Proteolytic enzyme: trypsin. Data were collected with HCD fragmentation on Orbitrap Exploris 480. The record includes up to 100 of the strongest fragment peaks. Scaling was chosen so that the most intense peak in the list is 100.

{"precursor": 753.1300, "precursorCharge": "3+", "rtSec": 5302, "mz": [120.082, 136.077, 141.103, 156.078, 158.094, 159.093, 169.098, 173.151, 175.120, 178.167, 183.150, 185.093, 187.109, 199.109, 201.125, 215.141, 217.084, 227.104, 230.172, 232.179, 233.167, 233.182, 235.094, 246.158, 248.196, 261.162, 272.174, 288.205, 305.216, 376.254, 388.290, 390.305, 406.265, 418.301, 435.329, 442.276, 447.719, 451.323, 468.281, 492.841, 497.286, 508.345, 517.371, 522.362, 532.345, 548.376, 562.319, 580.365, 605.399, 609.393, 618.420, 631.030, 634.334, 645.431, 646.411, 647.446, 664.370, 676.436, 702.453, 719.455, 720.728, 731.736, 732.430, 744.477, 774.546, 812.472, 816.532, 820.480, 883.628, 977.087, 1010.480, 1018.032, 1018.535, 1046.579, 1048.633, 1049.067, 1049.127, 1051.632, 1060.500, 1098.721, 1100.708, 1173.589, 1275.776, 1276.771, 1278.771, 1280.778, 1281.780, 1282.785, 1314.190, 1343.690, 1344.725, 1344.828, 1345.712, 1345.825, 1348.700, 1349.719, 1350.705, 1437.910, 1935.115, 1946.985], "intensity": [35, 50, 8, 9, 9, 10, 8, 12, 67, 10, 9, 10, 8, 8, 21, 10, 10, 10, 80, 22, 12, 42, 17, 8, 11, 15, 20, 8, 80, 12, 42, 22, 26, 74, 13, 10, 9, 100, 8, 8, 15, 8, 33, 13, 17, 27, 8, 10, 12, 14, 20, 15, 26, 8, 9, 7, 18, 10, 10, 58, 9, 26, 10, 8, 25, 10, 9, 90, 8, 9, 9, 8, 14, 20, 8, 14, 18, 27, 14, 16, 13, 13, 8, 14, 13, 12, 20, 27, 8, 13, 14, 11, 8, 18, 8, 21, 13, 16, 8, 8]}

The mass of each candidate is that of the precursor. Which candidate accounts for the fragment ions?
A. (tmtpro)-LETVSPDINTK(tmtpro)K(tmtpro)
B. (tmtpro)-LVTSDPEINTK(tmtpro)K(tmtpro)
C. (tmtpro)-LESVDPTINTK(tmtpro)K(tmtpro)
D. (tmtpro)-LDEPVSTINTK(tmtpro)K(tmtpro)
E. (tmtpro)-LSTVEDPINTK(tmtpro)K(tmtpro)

B. How many b and y ions does each candidate match? 6 for A, 11 for B, 6 for C, 6 for D and 6 for E.

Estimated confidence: 99%
Identified fragments: 305.216: cleaved tag, 390.305: a1, 418.301: b1, 451.323: y1, 492.841: y3++, 517.371: b2, 618.420: b3, 719.455: y7++, 820.480: b5, 883.628: y2, 1046.579: b7, 1098.721: y4, 1437.910: y7